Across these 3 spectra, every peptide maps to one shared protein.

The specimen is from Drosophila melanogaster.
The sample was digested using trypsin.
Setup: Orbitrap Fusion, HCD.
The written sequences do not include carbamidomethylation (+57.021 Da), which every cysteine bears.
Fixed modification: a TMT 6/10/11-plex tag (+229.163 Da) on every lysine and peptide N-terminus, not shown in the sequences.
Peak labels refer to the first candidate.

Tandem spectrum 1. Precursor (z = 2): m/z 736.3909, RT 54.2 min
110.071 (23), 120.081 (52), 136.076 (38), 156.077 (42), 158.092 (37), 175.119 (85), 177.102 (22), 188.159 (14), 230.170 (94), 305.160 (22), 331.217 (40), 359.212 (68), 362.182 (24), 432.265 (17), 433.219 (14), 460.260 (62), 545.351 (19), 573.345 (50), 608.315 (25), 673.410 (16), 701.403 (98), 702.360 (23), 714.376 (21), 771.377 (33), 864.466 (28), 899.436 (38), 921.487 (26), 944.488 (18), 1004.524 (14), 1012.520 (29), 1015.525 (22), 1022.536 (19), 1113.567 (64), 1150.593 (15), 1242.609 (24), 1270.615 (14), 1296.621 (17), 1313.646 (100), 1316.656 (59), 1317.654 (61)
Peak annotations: y1 = 175.119, y6 = 608.315, y7 = 771.377, y8 = 899.436, y9 = 1012.520, y10 = 1113.567, b1 = 359.212, b2 = 460.260, b3 = 573.345, b4 = 701.403, b5 = 864.466, b6 = 921.487, b7 = 1022.536, b9 = 1150.593, y1-NH3 = 158.092, y2-NH3 = 305.160, y3-NH3 = 362.182, y4-NH3 = 433.219, b7-H2O = 1004.524, a1 = 331.217, a2 = 432.265, a3 = 545.351, a4 = 673.410, imm F = 120.081, imm Y = 136.076, whole tag = 230.170
Proposed peptide: ETIQYGTAGFR (near certain, 99%)

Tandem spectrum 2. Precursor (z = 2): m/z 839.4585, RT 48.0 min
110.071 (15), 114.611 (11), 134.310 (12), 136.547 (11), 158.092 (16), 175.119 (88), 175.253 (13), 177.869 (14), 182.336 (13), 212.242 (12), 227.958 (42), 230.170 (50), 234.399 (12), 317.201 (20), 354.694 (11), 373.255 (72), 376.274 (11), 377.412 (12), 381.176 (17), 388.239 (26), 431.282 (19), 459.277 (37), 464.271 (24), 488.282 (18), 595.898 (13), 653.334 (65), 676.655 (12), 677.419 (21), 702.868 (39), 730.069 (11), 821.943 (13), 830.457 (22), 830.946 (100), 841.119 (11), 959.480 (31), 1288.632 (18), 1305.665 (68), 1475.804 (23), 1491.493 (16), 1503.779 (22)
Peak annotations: y1 = 175.119, y3 = 373.255, y4 = 488.282, y9 = 959.480, b1 = 317.201, b2 = 464.271, b10 = 1305.665, b10++ = 653.334, b11++ = 702.868, y1-NH3 = 158.092, b10-NH3 = 1288.632, prec-H2O++ = 830.457, prec-NH3++ = 830.946, whole tag = 230.170
Proposed peptide: SFVRPSGTEDVVR (near certain, 99%)

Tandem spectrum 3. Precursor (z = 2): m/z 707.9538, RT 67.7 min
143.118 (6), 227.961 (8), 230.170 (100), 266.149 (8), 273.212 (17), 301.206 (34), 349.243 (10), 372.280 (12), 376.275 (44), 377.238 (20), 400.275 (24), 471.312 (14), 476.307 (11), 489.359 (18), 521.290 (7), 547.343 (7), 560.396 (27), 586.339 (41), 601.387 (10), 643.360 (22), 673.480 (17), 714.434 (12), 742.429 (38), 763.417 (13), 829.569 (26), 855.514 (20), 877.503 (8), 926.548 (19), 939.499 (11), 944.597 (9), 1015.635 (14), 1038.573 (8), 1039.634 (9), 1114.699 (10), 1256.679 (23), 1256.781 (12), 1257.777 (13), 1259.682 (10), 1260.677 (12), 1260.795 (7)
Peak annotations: y1 = 376.275, y2 = 489.359, y3 = 560.396, y4 = 673.480, y6 = 829.569, y7 = 944.597, y8 = 1015.635, y9 = 1114.699, b1 = 301.206, b2 = 400.275, b3 = 471.312, b4 = 586.339, b5 = 643.360, b6 = 742.429, b7 = 855.514, b8 = 926.548, b9 = 1039.634, a1 = 273.212, a2 = 372.280, a6 = 714.434, whole tag = 230.170
Proposed peptide: AVADGVIALK (near certain, 99%)

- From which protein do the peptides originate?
  Phosphoacetylglucosamine mutase (nst, Q9VTZ4).

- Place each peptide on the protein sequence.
  ETIQYGTAGFR (22-32), AVADGVIALK (143-152), SFVRPSGTEDVVR (495-507).

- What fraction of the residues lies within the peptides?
  They cover 6% of the protein, 34 of its 549 residues.